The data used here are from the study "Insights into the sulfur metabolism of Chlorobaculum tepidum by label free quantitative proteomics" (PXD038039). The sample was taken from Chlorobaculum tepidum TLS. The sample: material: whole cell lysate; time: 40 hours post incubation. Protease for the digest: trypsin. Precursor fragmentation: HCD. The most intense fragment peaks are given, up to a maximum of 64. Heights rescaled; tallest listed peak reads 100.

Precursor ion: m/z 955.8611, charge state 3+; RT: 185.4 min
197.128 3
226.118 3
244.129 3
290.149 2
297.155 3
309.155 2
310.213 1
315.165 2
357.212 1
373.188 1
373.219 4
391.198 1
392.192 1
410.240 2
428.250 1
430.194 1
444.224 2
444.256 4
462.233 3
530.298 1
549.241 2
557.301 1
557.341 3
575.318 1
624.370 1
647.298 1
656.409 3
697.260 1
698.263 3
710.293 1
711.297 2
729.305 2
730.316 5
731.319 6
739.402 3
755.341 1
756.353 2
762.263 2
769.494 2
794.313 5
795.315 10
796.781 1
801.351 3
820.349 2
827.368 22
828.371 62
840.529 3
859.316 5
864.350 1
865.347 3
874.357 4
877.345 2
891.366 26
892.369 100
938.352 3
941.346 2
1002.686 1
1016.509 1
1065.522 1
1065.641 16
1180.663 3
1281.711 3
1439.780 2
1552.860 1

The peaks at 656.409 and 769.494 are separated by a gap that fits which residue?
Taking the difference yields 113.085, in agreement with leucine or isoleucine (L/I), residue mass 113.084.

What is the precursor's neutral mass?
2864.561 Da [(m/z − 1.00728) × 3].

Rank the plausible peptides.
TAAFALPVLSNIDLSATDPQALVLAPTR - 99%

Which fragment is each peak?
m/z 226.118: b3-H2O
m/z 244.129: b3
m/z 373.188: b4-H2O
m/z 373.219: y3
m/z 391.198: b4
m/z 444.224: b5-H2O
m/z 444.256: y4
m/z 462.233: b5
m/z 557.301: b6-H2O
m/z 557.341: y5
m/z 575.318: b6
m/z 656.409: y6
m/z 769.494: y7
m/z 840.529: y8
m/z 1065.641: y10
m/z 1180.663: y11
m/z 1281.711: y12
m/z 1439.780: y14
m/z 1552.860: y15

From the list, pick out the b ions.
b3, b4, b5 and b6.